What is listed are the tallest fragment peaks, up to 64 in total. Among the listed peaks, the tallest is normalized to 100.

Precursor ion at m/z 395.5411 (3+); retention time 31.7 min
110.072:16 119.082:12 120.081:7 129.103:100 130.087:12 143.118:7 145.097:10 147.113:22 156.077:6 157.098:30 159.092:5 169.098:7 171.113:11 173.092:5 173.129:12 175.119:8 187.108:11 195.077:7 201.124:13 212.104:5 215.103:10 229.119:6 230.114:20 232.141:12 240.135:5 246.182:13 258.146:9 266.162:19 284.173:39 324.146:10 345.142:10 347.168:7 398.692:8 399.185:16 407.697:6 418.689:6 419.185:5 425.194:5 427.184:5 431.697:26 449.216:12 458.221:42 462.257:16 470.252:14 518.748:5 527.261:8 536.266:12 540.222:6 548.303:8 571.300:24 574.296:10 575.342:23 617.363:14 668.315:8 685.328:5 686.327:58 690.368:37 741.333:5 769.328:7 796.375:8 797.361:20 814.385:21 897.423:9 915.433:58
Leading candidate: IGVTQDTWHK
Probability: 99%
Other possibilities: none
PTMs: none; Formula: C53H81N15O16; Calculated mass: 1183.5986 Da; Precursor mass error: +2.4 ppm; Observed mass: 1183.601 Da
Assigned peaks:
- y1, 147.113
- y2, 284.173
- y3, 470.252
- y4, 571.300
- y5, 686.327
- y6, 814.385
- y6++, 407.697
- y7, 915.433
- y7++, 458.221
- y9++, 536.266
- b2, 171.113
- y1-H2O, 129.103
- y1-NH3, 130.087
- y2-H2O, 266.162
- y5-H2O, 668.315
- y6-H2O, 796.375
- y6-NH3, 797.361
- y6-H2O++, 398.692
- y6-NH3++, 399.185
- y7-H2O, 897.423
- y7-H2O++, 449.216
- y9-H2O++, 527.261
- a2, 143.118
- internal GV, 157.098
- internal VT-CO, 173.129
- internal VT, 201.124
- internal TQ-H2O, 212.104
- internal TQ, 230.114
- internal GVT-H2O, 240.135
- internal GVT, 258.146
- internal WH, 324.146
- internal TQD, 345.142
- internal TWH, 425.194
- internal DTWH, 540.222
- imm. H, 110.072
- imm. W, 159.092

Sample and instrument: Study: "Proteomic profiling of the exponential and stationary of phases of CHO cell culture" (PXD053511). Sample: Cricetulus griseus. Experimental condition: strain: CHO-K1GS (non-antibody producing); material: cell pellet; medium: CD FortiCHO with 4 mM L-glutamine; treatment: cycloheximide before harvest; dose: 100 µg/ml for 5 min; time: 96 h (exponential phase). Peptides were produced with trypsin as the protease. Acquisition: HCD on Orbitrap Eclipse.